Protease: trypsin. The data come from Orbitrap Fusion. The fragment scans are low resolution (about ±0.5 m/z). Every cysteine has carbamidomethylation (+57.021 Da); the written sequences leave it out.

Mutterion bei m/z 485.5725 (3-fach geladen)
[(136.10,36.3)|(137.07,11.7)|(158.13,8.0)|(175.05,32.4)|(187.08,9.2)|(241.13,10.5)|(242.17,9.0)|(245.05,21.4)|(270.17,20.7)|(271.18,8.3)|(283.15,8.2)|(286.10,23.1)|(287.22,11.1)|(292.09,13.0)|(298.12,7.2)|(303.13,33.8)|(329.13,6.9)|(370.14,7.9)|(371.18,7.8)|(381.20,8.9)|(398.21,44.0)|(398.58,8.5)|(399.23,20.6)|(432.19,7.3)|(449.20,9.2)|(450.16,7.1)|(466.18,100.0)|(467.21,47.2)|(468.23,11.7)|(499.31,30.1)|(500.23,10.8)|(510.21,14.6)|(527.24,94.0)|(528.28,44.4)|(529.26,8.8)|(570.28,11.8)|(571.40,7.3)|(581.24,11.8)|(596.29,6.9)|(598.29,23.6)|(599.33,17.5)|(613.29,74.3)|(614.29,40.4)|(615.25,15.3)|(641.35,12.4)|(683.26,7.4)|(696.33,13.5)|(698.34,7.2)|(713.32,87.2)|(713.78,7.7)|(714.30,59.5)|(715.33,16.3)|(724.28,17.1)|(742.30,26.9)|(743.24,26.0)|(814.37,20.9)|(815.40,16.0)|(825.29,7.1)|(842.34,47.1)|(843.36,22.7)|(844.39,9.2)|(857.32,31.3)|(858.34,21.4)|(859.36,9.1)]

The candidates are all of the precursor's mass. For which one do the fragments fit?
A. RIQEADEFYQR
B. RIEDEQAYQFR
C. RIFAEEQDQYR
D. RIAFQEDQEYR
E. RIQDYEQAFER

Answer: A
How many b and y ions does each candidate match? 15 for A, 8 for B, 6 for C, 6 for D and 6 for E.

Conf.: very strong, 99%
Peak annotations: y1 175.05, y2 303.13, y3 466.18, y4 613.29, y5 742.30, y6 857.32, b2 270.17, b3 398.21, b4 527.24, b5 598.29, b6 713.32, b7 842.34, y2-17 286.10, y3-17 449.20, y4-17 596.29, y5-18 724.28, b3-17 381.20, b4-17 510.21, b7-17 825.29, a3 370.14, imm Y 136.10, b4 isotope 528.28, b7 isotope 843.36, y6 isotope 858.34